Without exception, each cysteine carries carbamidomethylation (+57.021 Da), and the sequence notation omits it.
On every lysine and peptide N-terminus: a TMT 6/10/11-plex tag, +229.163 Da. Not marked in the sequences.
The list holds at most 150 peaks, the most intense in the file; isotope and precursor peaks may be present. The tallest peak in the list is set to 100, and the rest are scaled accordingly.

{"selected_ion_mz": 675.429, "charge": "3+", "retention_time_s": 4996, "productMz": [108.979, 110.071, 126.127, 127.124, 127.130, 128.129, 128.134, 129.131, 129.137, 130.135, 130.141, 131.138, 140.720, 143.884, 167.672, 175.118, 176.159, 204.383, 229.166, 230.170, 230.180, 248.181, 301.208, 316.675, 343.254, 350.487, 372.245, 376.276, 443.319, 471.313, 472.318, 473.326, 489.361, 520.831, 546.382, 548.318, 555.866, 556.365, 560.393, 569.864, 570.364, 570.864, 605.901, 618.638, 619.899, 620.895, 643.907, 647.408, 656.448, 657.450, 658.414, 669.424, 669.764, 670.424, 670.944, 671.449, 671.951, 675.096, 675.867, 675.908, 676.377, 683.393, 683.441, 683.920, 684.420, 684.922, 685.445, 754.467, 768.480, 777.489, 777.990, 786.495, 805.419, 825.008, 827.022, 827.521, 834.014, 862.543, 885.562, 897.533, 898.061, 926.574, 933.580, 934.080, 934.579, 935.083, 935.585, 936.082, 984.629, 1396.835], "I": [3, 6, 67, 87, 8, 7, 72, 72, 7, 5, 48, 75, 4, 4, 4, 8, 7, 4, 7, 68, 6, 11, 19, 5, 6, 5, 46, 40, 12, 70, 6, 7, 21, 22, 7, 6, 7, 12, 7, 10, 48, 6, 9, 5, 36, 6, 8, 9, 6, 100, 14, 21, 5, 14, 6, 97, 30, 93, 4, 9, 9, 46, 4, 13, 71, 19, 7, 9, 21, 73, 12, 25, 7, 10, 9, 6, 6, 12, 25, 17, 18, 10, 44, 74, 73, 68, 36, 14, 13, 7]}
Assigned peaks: [(376.276, "y1+ +K"), (489.361, "y2+ +L"), (560.393, "y3+ +A"), (657.450, "y4+ +P"), (786.495, "y5+ +E"), (885.562, "y6+ +V"), (984.629, "y7+ +V"), (671.449, "y8++ +K"), (777.489, "y10++ +PD"), (827.022, "y11++ +V"), (862.543, "y12++ +A"), (301.208, "b1+ +A"), (372.245, "b2+ +A"), (471.313, "b3+ +V"), (683.393, "b5+ +PD"), (520.831, "b6++ +K"), (570.364, "b7++ +V"), (619.899, "b8++ +V"), (684.420, "b9++ +E"), (825.008, "b12++ +PAL"), (768.480, "y5-H2O+"), (443.319, "a3+"), (669.424, "precursor-H2O+++"), (685.445, "int(KVVE)"), (230.170, "intact tag"), (126.127, "reporter ion"), (127.124, "reporter ion"), (127.130, "reporter ion"), (128.129, "reporter ion"), (128.134, "reporter ion"), (129.131, "reporter ion"), (129.137, "reporter ion"), (130.135, "reporter ion"), (130.141, "reporter ion"), (131.138, "reporter ion"), (472.318, "b3+ iso1"), (570.864, "b7++ iso1"), (669.764, "precursor-H2O+++ iso1"), (671.951, "y8++ iso1"), (684.922, "b9++ iso1"), (777.990, "y10++ iso1"), (827.521, "y11++ iso1")]
Hits:
1) AAVPDKVVEPALK (prob. 0.99)
Elemental formula: C85[13C]12H165N18[15N]3O24
Bonds covered: 11 of 12
Source protein: Villin-1 (VIL1, A0ABI7YPH3)
Position in protein: 238-250
Protein's organism: Felis catus

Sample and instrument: Organism(s): Felis catus. Conditions of this sample: material: kidney cortex. Digestion: trypsin. Mass spectrometer: Orbitrap Fusion Lumos.